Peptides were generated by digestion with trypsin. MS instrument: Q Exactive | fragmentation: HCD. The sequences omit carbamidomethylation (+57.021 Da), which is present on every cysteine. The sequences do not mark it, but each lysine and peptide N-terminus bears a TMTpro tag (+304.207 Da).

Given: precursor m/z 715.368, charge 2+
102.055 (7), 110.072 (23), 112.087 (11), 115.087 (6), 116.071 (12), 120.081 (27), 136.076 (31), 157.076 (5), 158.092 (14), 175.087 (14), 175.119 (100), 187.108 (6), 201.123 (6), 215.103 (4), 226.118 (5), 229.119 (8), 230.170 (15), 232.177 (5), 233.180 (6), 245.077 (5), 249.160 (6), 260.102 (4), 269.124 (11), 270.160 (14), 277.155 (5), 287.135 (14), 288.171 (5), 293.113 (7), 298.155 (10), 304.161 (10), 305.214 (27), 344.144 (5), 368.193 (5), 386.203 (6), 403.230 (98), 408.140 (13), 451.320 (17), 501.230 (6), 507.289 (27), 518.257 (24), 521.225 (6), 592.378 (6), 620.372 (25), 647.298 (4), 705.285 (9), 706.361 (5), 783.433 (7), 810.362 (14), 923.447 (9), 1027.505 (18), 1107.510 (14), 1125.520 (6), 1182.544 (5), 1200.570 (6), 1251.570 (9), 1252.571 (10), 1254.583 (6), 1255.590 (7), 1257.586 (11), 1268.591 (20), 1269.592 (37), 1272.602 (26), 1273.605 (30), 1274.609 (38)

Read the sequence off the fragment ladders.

The precursor at m/z 715.368, charge 2+, has a neutral mass of 1428.721 Da.

y series, read from the C-terminus, beginning at water plus a proton (19.018):
y1 175.119: +156.101 = R
y2 304.161: +129.042 = E
y3 403.230: +99.069 = V
y4 518.257: +115.027 = D
y5 647.298: +129.041 = E
y6 810.362: +163.064 = Y
y7 923.447: +113.085 = L/I
Step from the last y ion to MH+: 506.28 = a gap that fits A + M, or D + S, after taking off the terminal +304.21 (order open)

b series, N-terminal residue first, counted from a proton (1.007):
b? 507.289: +506.282 = a gap that fits A + M, or D + S, after taking off the terminal +304.21 (order open)
b? 620.372: +113.083 = L/I
b? 783.433: +163.061 = Y
b? 1027.505: +244.072 = a gap that fits D + E, or M(+15.99) + P (order open)
Remainder from the last b ion to MH+ minus water: 384.21 = a gap that this step does not resolve

Putting the steps together: <gap 506.282>LYEDVER. This is not a full sequence. L = Leu or Ile.

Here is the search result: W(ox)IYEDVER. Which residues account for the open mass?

506.282: (tmtpro)-W(ox), 506.281 by calculation
Total: 1428.721 Da calculated, 1428.721 Da from the precursor.

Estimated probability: 0.90
Fragment assignments: 175.119 is y1, 304.161 is y2, 403.230 is y3, 518.257 is y4, 647.298 is y5, 810.362 is y6, 923.447 is y7, 507.289 is b1, 620.372 is b2, 783.433 is b3, 1027.505 is b5, 158.092 is y1-NH3, 287.135 is y2-NH3, 386.203 is y3-NH3, 501.230 is y4-NH3, 592.378 is a2, 706.361 is p-H2O^2+, 187.108 is internal DV-CO, 201.123 is internal VE-CO, 215.103 is internal DV, 229.119 is internal VE, 245.077 is internal ED, 249.160 is internal IY-CO, 277.155 is internal IY, 293.113 is internal YE, 344.144 is internal EDV, 408.140 is internal YED, 521.225 is internal IYED, 102.055 is imm E, 112.087 is imm R-NH3, 136.076 is imm Y, 305.214 is intact tag